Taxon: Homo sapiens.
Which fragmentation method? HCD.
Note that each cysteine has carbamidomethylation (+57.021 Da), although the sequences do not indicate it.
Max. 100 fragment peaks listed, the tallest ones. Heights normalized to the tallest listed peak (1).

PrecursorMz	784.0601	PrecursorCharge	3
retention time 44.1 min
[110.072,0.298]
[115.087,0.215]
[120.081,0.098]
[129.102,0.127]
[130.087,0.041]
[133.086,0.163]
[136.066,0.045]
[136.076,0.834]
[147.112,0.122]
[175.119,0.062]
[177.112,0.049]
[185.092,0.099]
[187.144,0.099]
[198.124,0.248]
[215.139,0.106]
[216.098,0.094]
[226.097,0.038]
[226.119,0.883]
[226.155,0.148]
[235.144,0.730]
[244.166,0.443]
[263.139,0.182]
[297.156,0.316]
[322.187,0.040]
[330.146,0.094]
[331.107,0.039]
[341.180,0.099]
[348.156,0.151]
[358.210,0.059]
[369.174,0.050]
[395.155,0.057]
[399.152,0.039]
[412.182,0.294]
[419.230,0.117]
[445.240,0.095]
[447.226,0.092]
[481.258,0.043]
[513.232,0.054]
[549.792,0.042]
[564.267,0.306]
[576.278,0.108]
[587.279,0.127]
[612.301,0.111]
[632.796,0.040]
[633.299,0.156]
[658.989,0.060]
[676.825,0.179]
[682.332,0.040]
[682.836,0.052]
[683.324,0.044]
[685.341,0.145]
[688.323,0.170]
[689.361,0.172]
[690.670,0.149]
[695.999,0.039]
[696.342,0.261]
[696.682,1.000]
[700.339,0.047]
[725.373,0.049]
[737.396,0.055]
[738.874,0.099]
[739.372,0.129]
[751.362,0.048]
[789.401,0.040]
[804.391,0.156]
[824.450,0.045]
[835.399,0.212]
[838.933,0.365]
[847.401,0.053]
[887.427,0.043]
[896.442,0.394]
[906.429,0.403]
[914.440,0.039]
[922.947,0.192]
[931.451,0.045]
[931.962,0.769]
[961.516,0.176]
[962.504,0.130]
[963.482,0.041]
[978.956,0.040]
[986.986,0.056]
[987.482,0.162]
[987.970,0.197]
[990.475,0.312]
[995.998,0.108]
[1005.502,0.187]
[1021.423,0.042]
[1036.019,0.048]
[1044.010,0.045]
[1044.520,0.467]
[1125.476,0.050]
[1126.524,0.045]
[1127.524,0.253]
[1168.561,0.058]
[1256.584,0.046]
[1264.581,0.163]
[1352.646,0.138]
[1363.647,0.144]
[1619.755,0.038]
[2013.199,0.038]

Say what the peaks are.
696.682 -> y18^3 | 226.119 -> internal-PQ | 136.076 -> Imm-Y | 931.962 -> y16^2 | 235.144 -> a2 | 1044.520 -> y18^2 | 244.166 -> y2 | 896.442 -> y15^2 | 838.933 -> y14^2 | 297.156 -> internal-PQA | 990.475 -> y8 | 564.267 -> y9^2 | 110.072 -> Imm-H | 412.182 -> internal-PQAD | 1127.524 -> y9 | 198.124 -> internal-PQ-28 | 987.970 -> b17-18^2 | 922.947 -> y16-18^2 | 263.139 -> b2 | 689.361 -> y6 | 1264.581 -> y10 | 987.482 -> y17-17^2 | 804.391 -> y7 | 226.155 -> y2-18 | 1363.647 -> y11 | 739.372 -> y12^2 M+1 | 129.102 -> y1-18 | 147.112 -> y1 | 612.301 -> internal-PQADTV | 995.998 -> y17^2 | 576.278 -> y5 | 738.874 -> y12^2 | 341.180 -> y3-17 | 445.240 -> y4 | 358.210 -> y3 | 986.986 -> y17-18^2 | 513.232 -> internal-PQADT | 682.836 -> y11^2 M+1 | 1036.019 -> y18-17^2 | 887.427 -> y15-18^2 | 130.087 -> y1-17 | 682.332 -> y11^2 | 632.796 -> y10^2

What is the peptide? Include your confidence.
VYPQADTVIVHHWDIMSNPK - high